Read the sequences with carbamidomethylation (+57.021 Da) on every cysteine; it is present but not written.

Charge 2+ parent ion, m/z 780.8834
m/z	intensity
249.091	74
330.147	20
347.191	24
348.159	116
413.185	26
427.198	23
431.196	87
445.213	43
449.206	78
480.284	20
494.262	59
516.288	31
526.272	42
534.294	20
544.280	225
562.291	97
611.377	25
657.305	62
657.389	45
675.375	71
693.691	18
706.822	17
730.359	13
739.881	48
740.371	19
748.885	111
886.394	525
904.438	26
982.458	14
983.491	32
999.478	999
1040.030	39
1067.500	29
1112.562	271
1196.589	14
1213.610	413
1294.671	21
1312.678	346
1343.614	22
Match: TM(ox)VTIINDYFEAK
Estimated confidence: secure, 99%
Mods: oxidation on M2
Explained intensity: 88%
Protein's organism: Plasmodium falciparum
Order taken from the database: N7-D8, A12-K13
Explained peaks:
mz,ion
347.191,y3
494.262,y4
886.394,y7
999.478,y8
1112.562,y9
1213.610,y10
1312.678,y11
730.359,y12^2+
249.091,b2
348.159,b3
449.206,b4
562.291,b5
675.375,b6
904.438,b8
1067.500,b9
1343.614,b11
982.458,y8-NH3
1294.671,y11-H2O
330.147,b3-H2O
431.196,b4-H2O
544.280,b5-H2O
611.377,b6-CH4SO
534.294,a5
748.885,precursor-CH4SO^2+

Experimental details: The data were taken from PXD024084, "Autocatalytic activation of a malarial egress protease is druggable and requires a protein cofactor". Sample species: Plasmodium falciparum 3D7. The sample was digested using trypsin. The measurements used Orbitrap Fusion Lumos as the mass spectrometer and CID for fragmentation.